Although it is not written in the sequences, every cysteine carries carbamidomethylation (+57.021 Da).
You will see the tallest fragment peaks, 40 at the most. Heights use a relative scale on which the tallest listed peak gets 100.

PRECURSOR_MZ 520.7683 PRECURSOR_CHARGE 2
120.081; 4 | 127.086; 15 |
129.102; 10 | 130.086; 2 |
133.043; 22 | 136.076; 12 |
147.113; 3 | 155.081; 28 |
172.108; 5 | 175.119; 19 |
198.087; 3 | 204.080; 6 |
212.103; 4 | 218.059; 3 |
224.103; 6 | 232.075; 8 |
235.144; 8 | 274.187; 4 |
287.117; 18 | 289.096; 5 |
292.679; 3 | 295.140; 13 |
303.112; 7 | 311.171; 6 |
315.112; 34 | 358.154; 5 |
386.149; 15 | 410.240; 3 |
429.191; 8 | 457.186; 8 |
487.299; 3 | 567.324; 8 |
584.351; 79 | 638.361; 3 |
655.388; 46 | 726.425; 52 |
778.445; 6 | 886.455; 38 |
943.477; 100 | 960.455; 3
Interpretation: PGCAAPNVVR
Match confidence: 99%
PTMs: only the fixed ones
Calculated mass: 1039.5233 Da
Protein's organism: Fervidobacterium pennivorans
Measured neutral mass: 1039.522 Da
Peptide ends: one end was not made by the enzyme
Annotated peaks:
127.086 a2
133.043 imm C(cam)
155.081 b2
175.119 y1
204.080 int CA-CO
212.103 int PN
218.059 int GC
232.075 int CA
274.187 y2
287.117 a3
289.096 int GCA
292.679 y5 2+
303.112 int CAA
311.171 int PNV
315.112 b3
358.154 a4
386.149 b4
410.240 int PNVV
429.191 a5
457.186 b5
487.299 y4
567.324 y5-NH3
584.351 y5
638.361 y6-NH3
655.388 y6
726.425 y7
886.455 y8
943.477 y9

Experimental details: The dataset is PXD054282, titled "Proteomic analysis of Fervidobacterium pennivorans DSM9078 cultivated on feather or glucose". Taxon: Fervidobacterium pennivorans DSM 9078. Sample details: strain: DSM 9078; genome: CP003260. The protease used was trypsin. Instrument for these spectra: Orbitrap Exploris 480.